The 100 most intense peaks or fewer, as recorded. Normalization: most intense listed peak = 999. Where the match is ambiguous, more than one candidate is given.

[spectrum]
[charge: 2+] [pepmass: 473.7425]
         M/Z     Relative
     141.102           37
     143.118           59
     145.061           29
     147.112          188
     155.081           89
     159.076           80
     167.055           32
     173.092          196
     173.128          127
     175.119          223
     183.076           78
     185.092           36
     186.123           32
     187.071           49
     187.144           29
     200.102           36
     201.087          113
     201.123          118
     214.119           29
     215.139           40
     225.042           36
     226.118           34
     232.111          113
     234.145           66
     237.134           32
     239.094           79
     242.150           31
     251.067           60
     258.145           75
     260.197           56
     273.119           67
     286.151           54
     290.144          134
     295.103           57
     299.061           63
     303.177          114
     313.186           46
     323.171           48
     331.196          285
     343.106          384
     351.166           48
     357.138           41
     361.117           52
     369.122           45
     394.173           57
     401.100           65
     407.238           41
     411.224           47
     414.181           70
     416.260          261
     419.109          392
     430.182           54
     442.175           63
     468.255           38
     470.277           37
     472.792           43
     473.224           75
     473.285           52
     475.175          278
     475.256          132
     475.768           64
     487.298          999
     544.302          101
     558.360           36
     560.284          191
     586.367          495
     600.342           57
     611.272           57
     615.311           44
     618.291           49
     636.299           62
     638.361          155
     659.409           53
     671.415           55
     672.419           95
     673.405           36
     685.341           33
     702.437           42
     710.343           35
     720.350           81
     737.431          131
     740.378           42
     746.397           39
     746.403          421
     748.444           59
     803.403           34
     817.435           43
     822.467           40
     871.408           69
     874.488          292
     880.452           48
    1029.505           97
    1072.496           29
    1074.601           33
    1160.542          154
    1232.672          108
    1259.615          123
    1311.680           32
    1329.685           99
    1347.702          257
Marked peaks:
y1 +R	175.119
y2 +Q	303.177
y3 +L	416.260
y4 +A	487.298
y5 +V	586.367
y6 +C(+57.02)	746.397
y7 +A	817.435
b2 +EA	201.087
b3 +C(+57.02)	361.117
y2-NH3	286.151
b2-H2O	183.076
b3-H2O	343.106
b4-H2O	442.175
a2	173.092
int ALQ	313.186
Call: EAC(+57.02)VALQR [secure, 99%]
Monoisotopic mass: 945.4702 Da
Share of listed intensity explained: 31%
Cleavages seen: 7 of 7
Neutral mass: 945.470 Da
Stretches of unproven order: none

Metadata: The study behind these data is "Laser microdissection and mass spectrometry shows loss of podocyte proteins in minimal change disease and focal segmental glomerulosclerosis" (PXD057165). Sample source (organism): Homo sapiens. Recorded for this sample: material: kidney glomeruli (laser-microdissected, FFPE biopsy); clinical group: membranous nephropathy. Enzymatic digestion was performed using trypsin. These spectra were measured on Q Exactive.